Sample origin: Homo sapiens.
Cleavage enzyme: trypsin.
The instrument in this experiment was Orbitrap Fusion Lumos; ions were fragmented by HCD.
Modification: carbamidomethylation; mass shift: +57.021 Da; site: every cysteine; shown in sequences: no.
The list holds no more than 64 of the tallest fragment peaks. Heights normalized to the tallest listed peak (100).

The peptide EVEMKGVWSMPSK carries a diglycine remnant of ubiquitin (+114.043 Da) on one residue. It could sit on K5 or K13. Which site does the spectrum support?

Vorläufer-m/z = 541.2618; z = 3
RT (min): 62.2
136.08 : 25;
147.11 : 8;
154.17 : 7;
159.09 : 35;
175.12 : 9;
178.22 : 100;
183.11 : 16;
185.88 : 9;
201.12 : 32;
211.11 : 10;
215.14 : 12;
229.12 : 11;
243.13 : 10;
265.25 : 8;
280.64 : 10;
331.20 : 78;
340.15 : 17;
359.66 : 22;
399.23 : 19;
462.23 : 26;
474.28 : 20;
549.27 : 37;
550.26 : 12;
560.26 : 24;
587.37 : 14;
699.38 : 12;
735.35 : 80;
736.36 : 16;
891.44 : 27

Ion(s) y3 at 331.20, y5 at 549.27 and y6 at 735.35: match for K5, no match for K13. The modification is on K5: EVEMK[+114.0429]GVWSMPSK.

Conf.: 99%
Explained peaks:
147.11  y1
159.09  Imm-W
201.12  a2
211.11  b2-H2O
229.12  b2
331.20  y3
340.15  b3-H2O
359.66  y6-NH3++
399.23  internal-K[+114.0429]GV
462.23  y4
549.27  y5
735.35  y6
891.44  y8